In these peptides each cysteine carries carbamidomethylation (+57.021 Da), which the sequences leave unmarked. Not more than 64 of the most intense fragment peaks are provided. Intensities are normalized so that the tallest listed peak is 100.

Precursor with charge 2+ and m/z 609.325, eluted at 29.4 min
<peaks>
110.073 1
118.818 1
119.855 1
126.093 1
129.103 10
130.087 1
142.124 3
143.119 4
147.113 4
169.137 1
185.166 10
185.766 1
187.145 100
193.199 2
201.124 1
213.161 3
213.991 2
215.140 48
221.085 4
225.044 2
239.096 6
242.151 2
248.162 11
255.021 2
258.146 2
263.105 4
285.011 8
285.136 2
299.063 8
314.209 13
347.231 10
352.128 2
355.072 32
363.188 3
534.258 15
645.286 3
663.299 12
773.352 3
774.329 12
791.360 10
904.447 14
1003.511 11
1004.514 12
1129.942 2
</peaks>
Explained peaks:
y1: 147.113
y3: 363.188
y5: 534.258
y6: 663.299
y7: 791.360
y8: 904.447
y9: 1003.511
b2: 215.140
b3: 314.209
y1-H2O: 129.103
y1-NH3: 130.087
y2-H2O: 258.146
y6-H2O: 645.286
y7-H2O: 773.352
y7-NH3: 774.329
a2: 187.145
IV-CO internal: 185.166
IV internal: 213.161
LQ internal: 242.151
y9+i: 1004.514
Candidate: TIVLQEGNSQ[Deamidated]K
Confidence: strong, 90%
Competing matches: TIVLQEGN[Deamidated]SQK (very weak, 5%)
Localization is not certain.
Modifications: deamidation on Q10; Elemental formula: C51H88N14O20; Order not shown by the fragments: T1-I2, G7-N8, S9-Q10

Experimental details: Species of origin: Homo sapiens. Peptides were generated by digestion with trypsin. The data were collected using HCD fragmentation.